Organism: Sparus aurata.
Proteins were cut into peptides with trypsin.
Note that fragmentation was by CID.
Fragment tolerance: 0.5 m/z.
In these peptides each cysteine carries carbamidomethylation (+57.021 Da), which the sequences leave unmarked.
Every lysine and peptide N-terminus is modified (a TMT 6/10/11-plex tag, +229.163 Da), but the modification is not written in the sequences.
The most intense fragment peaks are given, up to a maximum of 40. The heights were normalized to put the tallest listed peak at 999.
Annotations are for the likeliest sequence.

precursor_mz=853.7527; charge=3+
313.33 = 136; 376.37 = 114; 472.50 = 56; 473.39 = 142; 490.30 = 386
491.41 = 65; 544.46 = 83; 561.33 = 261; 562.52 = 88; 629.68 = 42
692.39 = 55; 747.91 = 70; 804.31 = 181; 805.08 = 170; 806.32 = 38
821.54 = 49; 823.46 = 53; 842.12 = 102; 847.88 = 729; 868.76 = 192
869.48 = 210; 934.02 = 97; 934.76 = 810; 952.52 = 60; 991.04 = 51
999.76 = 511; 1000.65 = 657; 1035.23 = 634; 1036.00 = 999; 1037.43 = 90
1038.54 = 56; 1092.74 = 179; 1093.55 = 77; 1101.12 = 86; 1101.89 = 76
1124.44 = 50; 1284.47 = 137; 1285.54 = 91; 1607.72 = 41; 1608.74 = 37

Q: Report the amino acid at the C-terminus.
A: Lysine, i.e. K.

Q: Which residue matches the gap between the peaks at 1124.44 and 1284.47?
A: The peaks are 160.03 apart, matching cysteine (C) with carbamidomethylation with residue mass 160.03.

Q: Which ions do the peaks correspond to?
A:
376.37  y1 +K
490.30  y2 +N
561.33  y3 +A
692.39  y4 +M
823.46  y5 +M
952.52  y6 +E
821.54  b5
1037.43  b7 +SE
1124.44  b8 +S
1284.47  b9 +C
747.91  b11++ +PL
1607.72  b12 +L
804.31  b12++
868.76  b13++ +E
934.76  b14++ +M
999.76  b15++ +M
1035.23  b16++ +A
1092.74  b17++ +N
991.04  b15-H2O++
847.88  prec-H2O+++
491.41  y2 M+1
562.52  y3 M+1
1038.54  b7 M+1
1285.54  b9 M+1
1608.74  b12 M+1

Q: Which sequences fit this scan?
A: TIDDFSESCPLLEMMANK
Match confidence: firm, 99%

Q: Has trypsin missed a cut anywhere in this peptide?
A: No site was missed.

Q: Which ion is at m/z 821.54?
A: m/z 821.54 = b5; the first 5 residues (TIDDF), charge 1+.

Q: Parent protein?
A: Dynein axonemal heavy chain 8 (DNAH8, A0A671YVZ2), residues 855 to 872.

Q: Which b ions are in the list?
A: b5, b7, b8, b9, b11, b12, b13, b14, b15, b16 and b17.